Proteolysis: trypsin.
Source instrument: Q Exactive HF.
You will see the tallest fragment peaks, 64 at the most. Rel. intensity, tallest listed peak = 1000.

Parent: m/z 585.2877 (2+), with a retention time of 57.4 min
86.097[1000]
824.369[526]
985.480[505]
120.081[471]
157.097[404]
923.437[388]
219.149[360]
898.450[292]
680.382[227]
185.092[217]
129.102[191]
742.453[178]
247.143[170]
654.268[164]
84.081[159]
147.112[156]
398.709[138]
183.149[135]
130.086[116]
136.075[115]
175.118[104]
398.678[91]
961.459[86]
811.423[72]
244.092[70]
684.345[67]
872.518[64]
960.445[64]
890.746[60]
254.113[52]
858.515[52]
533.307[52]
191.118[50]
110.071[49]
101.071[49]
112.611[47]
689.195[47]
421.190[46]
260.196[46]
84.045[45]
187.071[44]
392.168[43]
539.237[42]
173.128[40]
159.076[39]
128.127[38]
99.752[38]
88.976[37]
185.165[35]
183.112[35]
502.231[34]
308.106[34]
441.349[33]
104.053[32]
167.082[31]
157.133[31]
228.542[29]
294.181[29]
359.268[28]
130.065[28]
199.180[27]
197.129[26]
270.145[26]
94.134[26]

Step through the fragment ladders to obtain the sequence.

At charge 2+, a precursor m/z of 585.2877 gives a neutral mass of 1168.561 Da.

y series read C-terminus first; origin at water plus a proton (19.018):
y1 147.112: +128.094 = K
y2 260.196: +113.084 = L/I
y4 533.307: +273.111 = maybe C(+57.02) + L/I, or S + W; order not shown
y5 680.382: +147.075 = F
y6 811.423: +131.041 = M
y7 898.450: +87.027 = S
y8 985.480: +87.030 = S
What is left from the last y ion to MH+: 184.09 = maybe P + S; order not shown

Reading, N- to C-terminus: (184.09 Da)SSMF(273.111 Da)LK (unresolved stretches are given as masses). L stands for leucine or isoleucine, which have the same mass.

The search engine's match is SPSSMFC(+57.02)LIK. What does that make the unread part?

SP accounts for the 184.09 gap (calc. 184.085).
C(+57.02)L accounts for the 273.111 gap (calc. 273.115).
Total: 1168.562 Da calculated, 1168.561 Da from the precursor.

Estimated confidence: almost certain
Assigned peaks:
147.112,y1
260.196,y2
533.307,y4
680.382,y5
811.423,y6
898.450,y7
985.480,y8
185.092,b2
129.102,y1-H2O
130.086,y1-NH3
167.082,b2-H2O
254.113,b3-H2O
157.097,a2
308.106,FC(+57.02) internal
421.190,FC(+57.02)L internal
84.081,imm. K-NH3
86.097,imm. L/I
104.053,imm. M
120.081,imm. F